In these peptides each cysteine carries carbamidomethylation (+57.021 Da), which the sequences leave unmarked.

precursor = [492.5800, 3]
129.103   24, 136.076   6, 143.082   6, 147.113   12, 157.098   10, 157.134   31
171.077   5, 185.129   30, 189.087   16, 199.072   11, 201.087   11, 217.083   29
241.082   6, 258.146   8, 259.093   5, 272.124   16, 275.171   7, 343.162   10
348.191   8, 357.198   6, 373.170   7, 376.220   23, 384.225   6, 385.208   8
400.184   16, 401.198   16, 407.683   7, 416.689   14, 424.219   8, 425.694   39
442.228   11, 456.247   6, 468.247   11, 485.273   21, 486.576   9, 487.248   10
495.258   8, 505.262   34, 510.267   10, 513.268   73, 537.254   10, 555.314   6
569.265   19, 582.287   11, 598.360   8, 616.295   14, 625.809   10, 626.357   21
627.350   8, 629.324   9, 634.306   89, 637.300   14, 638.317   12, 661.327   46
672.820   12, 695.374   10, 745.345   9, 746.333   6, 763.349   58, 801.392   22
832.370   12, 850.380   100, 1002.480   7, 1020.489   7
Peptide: IAAEAGLSEEETQK
Est. probability: 99%
Not ruled out: none close
PTMs: none
Formula: C61H102N16O26
Precursor mass error: +2.1 ppm
Explained intensity: 75%
Bond coverage: 11 of 13
Organism: Homo sapiens
Peak labels: 129.103 = y1-H2O, 143.082 = int AA, 147.113 = y1, 157.134 = a2, 185.129 = b2, 189.087 = int SE-CO, 199.072 = int SE-H2O, 201.087 = int AE, 217.083 = int SE, 241.082 = int EE-H2O, 258.146 = y2-NH3, 259.093 = int EE, 272.124 = int AAE, 275.171 = y2, 343.162 = int AAEA, 373.170 = y6-H2O 2+, 376.220 = y3, 385.208 = b4, 416.689 = y7-H2O 2+, 425.694 = y7 2+, 456.247 = b5, 485.273 = a6, 486.576 = p-H2O 3+, 487.248 = y4-H2O, 495.258 = b6-H2O, 505.262 = y4, 513.268 = b6, 598.360 = a7, 616.295 = y5-H2O, 626.357 = b7, 634.306 = y5, 637.300 = y12-H2O 2+, 672.820 = y13-H2O 2+, 695.374 = b8-H2O, 745.345 = y6-H2O, 763.349 = y6, 832.370 = y7-H2O, 850.380 = y7, 1002.480 = y9-H2O, 1020.489 = y9

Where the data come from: Sample species: Homo sapiens. The data were collected using HCD fragmentation.